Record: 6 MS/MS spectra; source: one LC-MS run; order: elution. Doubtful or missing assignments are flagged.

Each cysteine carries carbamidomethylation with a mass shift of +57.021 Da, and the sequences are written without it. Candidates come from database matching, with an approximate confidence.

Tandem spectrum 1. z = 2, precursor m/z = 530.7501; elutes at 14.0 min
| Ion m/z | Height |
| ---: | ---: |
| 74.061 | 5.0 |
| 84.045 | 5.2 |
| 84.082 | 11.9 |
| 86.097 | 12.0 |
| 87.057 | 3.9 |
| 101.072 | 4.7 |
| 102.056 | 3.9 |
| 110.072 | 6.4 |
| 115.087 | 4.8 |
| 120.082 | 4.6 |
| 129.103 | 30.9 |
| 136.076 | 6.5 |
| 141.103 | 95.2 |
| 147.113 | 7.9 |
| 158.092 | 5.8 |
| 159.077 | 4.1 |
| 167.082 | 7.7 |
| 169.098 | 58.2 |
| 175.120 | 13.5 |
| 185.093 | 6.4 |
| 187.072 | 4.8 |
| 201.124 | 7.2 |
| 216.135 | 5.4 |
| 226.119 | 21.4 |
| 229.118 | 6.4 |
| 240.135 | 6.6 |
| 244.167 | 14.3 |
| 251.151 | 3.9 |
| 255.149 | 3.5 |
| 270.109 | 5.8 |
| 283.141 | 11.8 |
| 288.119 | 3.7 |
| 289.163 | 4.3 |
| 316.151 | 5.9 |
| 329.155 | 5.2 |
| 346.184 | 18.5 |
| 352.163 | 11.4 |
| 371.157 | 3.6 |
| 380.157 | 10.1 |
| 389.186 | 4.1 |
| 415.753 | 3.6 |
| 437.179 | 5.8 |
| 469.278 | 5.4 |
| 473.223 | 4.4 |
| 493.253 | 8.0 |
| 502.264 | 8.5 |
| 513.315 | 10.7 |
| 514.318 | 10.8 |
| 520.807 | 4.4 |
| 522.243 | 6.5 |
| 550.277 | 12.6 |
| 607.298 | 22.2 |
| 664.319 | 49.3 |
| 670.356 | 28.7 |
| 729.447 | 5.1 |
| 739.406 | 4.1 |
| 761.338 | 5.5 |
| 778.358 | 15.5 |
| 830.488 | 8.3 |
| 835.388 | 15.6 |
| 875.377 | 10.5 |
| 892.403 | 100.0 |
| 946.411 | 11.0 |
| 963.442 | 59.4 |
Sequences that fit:
* PAGGNGGGFGGGR | 99%
Fragment ions:
y11: 892.403
a2: 141.103
y12: 963.442
b2: 169.098
y8: 664.319
y7: 607.298
b3: 226.119
y4: 346.184
y10: 835.388
y9: 778.358
y1: 175.120
y6: 550.277
b4: 283.141
y12-NH3: 946.411
y11-NH3: 875.377
b5-NH3: 380.157
y5: 493.253
prec-NH3 2+: 522.243
b6-NH3: 437.179
y1-NH3: 158.092
y9-NH3: 761.338
y4-NH3: 329.155
immonium F: 120.082
y3: 289.163
immonium N: 87.057

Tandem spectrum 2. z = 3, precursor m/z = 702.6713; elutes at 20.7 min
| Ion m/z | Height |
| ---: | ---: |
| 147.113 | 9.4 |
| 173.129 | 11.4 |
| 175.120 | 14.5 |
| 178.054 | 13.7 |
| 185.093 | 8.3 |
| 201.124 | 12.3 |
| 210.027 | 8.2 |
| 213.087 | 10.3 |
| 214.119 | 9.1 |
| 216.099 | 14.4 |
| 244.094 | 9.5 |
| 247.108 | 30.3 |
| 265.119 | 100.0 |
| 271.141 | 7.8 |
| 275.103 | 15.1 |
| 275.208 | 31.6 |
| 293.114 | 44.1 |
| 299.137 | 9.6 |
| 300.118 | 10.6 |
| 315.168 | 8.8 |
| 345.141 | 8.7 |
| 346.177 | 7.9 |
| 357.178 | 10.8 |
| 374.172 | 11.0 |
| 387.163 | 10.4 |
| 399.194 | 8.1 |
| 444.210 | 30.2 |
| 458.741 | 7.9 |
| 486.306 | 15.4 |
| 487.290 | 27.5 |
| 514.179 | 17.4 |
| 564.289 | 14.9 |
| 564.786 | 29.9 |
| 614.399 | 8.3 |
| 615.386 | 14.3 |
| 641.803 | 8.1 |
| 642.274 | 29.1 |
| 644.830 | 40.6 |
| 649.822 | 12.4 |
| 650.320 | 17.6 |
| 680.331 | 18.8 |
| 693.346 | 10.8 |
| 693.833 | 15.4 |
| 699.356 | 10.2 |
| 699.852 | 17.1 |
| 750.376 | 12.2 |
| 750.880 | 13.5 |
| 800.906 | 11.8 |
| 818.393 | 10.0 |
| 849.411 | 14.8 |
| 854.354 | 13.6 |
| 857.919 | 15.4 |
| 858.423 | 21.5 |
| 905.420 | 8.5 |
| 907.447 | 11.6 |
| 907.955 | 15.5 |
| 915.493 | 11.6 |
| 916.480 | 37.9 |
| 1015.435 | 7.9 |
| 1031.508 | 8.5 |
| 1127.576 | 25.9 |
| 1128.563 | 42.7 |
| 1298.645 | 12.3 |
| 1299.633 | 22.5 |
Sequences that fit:
* EYVNTTVGNPDGEDKPN(deam)KK | 95%
Fragment ions:
a2: 265.119
b2: 293.114
y10: 1128.563
y8: 916.480
y2: 275.208
y10 2+: 564.786
internal-PDGEDK: 642.274
y4: 487.290
y12: 1299.633
y16 2+ isotope: 858.423
y12 2+: 650.320
internal-PDGED: 514.179
y13 2+: 699.852
y17 2+ isotope: 907.955
y16 2+: 857.919
b2-H2O: 275.103
y16-NH3 2+: 849.411
internal-NT: 216.099
y5: 615.386
y14 2+ isotope: 750.880
internal-TV: 201.124
y14 2+: 750.376
y15 2+: 800.906
y17 2+: 907.447
internal-TV-CO: 173.129
b3-H2O: 374.172
internal-PD: 213.087
y1: 147.113
internal-VN: 214.119
internal-VNT: 315.168
y9: 1031.508
internal-PD-CO: 185.093
y12-NH3 2+: 641.803
y8 2+: 458.741
internal-VGN: 271.141

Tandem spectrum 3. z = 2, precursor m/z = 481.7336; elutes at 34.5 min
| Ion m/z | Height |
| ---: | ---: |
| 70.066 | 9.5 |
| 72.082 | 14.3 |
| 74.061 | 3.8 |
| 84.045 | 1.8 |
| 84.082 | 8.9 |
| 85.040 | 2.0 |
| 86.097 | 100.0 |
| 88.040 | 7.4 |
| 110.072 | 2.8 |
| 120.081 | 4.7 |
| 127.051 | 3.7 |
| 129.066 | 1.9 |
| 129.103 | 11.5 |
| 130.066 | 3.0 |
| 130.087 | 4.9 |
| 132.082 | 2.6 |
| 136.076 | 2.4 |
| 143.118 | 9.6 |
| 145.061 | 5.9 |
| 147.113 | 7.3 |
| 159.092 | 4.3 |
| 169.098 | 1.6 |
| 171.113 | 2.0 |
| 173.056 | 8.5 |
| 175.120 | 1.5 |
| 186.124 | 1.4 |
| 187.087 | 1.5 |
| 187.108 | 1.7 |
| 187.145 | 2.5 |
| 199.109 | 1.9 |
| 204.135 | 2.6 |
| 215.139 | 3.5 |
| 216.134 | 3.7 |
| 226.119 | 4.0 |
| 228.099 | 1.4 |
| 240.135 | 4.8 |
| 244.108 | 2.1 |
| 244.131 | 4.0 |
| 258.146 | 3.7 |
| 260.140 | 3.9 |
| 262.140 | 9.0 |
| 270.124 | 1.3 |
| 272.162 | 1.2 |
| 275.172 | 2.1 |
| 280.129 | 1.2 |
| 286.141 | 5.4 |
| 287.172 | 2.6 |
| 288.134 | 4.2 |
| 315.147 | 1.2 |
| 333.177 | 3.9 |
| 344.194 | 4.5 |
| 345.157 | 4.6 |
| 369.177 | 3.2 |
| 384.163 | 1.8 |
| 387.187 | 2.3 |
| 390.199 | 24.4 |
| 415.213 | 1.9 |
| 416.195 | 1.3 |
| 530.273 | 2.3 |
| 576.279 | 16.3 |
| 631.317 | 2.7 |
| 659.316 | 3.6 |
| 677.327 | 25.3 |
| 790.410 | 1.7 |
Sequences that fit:
* DGLTWGAS(fo)K | 90%
Fragment ions:
immonium L/I: 86.097
y6: 677.327
y4: 390.199
y5: 576.279
y1-H2O: 129.103
internal-GL-CO: 143.118
y2: 262.140
immonium K-NH3: 84.082
b2: 173.056
a1: 88.040
y1: 147.113
a2: 145.061
b3: 286.141
y1-NH3: 130.087
internal-TWG: 345.157
immonium W: 159.092
internal-TW: 288.134
y2-H2O: 244.131
internal-TW-CO: 260.140
y3: 333.177
immonium T: 74.061
a3: 258.146
y6-H2O: 659.316
internal-LT: 215.139
b4-H2O: 369.177
internal-LT-CO: 187.145
b4: 387.187
internal-WG: 244.108
internal-GL: 171.113
internal-GA: 129.066
y8-H2O 2+: 415.213
y7: 790.410
y4-NH3 2+: 187.087
internal-TWGA: 416.195
internal-TW-H2O: 270.124
internal-GLT: 272.162
y5-NH3 2+: 280.129
internal-WGA: 315.147

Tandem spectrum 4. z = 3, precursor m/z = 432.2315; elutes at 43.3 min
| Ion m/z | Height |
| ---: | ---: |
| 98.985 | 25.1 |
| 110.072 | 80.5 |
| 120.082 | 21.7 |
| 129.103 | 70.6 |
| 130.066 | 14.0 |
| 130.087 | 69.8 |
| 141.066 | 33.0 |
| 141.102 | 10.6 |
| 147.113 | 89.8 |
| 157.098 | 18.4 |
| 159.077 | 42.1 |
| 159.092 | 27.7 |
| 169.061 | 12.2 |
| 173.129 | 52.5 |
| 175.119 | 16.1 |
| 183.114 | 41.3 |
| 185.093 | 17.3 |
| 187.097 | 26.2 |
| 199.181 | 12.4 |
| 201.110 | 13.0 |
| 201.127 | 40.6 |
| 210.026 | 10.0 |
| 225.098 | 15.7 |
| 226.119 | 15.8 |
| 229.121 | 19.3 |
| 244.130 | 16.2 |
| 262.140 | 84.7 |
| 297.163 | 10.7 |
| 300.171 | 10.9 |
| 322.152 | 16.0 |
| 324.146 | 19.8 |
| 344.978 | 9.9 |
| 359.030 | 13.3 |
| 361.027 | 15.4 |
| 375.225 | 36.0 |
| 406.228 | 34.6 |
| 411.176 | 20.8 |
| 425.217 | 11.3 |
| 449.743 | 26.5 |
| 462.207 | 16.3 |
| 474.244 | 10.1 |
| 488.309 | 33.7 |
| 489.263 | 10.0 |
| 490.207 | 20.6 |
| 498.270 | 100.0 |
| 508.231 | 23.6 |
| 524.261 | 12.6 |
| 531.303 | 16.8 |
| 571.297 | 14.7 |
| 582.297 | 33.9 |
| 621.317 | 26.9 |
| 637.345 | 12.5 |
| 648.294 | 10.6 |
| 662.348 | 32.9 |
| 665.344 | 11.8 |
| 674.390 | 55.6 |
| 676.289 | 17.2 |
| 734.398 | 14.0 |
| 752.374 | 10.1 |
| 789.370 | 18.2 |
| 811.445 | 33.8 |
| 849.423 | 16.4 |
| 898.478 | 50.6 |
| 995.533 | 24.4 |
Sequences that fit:
* LS(fo)APSHWLLDK | 70%
* (fo)-LSAPSHWLLDK | 10%
The doubt is over which residue is modified.
Fragment ions for the leading candidate:
y8 2+: 498.270
y1: 147.113
y2: 262.140
immonium H: 110.072
y1-H2O: 129.103
y1-NH3: 130.087
y5: 674.390
y7: 898.478
y3: 375.225
y6 2+: 406.228
y10-H2O 2+: 582.297
y6: 811.445
y4: 488.309
immonium W: 159.092
internal-PSHWL: 621.317
y7 2+: 449.743
y8: 995.533
internal-PSHW: 508.231
internal-SHW: 411.176
internal-HW: 324.146
b2: 229.121
internal-PS-CO: 157.098
b7-H2O: 789.370
internal-PS: 185.093
y2-H2O: 244.130
internal-PSH: 322.152
internal-SH: 225.098
internal-PSHWLL: 734.398
internal-SHWL: 524.261
internal-WL: 300.171
y8-H2O 2+: 489.263

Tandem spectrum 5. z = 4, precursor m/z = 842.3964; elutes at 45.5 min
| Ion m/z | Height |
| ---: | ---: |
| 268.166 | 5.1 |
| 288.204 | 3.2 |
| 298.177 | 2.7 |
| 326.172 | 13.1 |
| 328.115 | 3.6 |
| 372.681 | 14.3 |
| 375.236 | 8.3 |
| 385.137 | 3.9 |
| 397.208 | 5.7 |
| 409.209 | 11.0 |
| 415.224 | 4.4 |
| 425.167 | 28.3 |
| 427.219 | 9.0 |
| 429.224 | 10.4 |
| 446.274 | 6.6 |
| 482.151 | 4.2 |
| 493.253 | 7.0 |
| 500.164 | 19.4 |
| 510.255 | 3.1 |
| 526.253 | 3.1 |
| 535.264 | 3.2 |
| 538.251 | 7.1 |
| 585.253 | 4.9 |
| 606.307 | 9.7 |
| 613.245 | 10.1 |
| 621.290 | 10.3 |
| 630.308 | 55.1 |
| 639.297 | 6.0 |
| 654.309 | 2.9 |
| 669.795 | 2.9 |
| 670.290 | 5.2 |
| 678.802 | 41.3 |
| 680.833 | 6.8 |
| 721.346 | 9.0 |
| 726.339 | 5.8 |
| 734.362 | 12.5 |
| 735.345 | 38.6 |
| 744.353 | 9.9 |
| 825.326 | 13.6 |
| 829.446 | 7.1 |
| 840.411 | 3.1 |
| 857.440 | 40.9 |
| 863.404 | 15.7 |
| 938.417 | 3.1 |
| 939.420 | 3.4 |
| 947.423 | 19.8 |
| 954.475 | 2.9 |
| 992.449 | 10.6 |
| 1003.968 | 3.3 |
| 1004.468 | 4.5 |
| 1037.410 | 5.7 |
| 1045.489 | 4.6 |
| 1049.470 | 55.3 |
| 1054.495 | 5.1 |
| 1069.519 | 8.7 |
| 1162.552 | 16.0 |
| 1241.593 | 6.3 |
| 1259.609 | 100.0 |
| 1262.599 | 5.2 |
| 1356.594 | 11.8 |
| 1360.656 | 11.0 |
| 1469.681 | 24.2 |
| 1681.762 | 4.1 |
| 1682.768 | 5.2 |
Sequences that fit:
* HAQGVHNLPN(deam)GDDIPDPDLTPLGEEQCASLR | 98%
Fragment ions:
y11: 1259.609
y9: 1049.470
b6: 630.308
b13 2+: 678.802
b8: 857.440
b14 2+: 735.345
internal-PDPD: 425.167
b14: 1469.681
b18 2+: 947.423
internal-PN(deam)GDD: 500.164
y10: 1162.552
y7: 863.404
b7 2+: 372.681
internal-LPN(deam): 326.172
y6: 734.362
b13: 1356.594
y12: 1360.656
y8: 992.449
b8 2+: 429.224
b12 2+: 621.290
internal-PN(deam)GDDI: 613.245
b7: 744.353
y5: 606.307
internal-PDLT: 427.219
b10: 1069.519
y3: 375.236
a8: 829.446
internal-PDPDL: 538.251
b5: 493.253
y12 2+: 680.833
y4: 446.274
y11-H2O: 1241.593
internal-PDPDLT: 639.297
b7-H2O: 726.339
internal-PLGE: 397.208
b16 isotope: 1682.768
b13-NH3 2+: 670.290
b20 2+: 1054.495
internal-PLG: 268.166
b20-H2O 2+: 1045.489
b19 2+ isotope: 1004.468
b16: 1681.762
internal-PN(deam)GD: 385.137
internal-DPD: 328.115
b19 2+: 1003.968
y2: 288.204
b10 2+: 535.264
b10-H2O 2+: 526.253
b8-NH3: 840.411
b18-H2O 2+: 938.417
internal-PLGEEQ: 654.309
b13-H2O 2+: 669.795

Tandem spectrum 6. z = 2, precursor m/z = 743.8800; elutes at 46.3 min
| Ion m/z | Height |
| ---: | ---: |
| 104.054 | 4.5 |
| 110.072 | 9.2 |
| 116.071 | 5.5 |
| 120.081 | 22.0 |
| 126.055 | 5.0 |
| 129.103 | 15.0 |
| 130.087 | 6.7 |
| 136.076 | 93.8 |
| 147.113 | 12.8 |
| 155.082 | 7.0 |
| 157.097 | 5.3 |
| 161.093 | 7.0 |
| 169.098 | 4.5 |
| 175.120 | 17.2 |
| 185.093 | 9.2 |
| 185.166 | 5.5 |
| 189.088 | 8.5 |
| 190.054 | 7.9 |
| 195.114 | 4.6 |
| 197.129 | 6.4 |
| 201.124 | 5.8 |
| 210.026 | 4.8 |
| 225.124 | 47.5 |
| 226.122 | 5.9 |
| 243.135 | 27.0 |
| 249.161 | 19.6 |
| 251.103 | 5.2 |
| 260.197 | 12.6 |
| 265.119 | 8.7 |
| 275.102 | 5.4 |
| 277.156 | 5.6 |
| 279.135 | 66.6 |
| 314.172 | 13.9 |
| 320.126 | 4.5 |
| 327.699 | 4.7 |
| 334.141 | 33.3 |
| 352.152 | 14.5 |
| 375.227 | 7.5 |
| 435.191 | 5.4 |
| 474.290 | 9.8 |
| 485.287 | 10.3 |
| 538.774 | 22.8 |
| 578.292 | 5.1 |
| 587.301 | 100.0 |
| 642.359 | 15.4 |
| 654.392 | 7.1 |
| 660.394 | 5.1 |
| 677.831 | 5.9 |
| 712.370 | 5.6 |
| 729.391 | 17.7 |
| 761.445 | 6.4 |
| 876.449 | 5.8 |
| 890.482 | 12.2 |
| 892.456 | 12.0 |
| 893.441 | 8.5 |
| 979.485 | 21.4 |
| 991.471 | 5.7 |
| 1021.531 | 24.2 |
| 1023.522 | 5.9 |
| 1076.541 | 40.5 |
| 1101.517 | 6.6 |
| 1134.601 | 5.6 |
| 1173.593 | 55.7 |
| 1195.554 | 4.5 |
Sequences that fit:
* TSYIMETSVVDIK at M+1 | 99%
Fragment ions:
immonium Y: 136.076
b3-H2O: 334.141
y9: 1021.531
y1-H2O: 129.103
b3: 352.152
internal-VVD: 314.172
y1: 147.113
y2: 260.197
y8: 890.482
y4: 474.290
b2: 189.088
y3: 375.227
a2: 161.093
y1-NH3: 130.087
y7: 761.445
y10: 1134.601
y6: 660.394
immonium M: 104.054

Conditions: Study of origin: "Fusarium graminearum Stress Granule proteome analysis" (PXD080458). Organism: Fusarium graminearum. Sample details: extract: stress granule-enriched fraction. The digest was prepared with trypsin. Analysis was carried out on Q Exactive.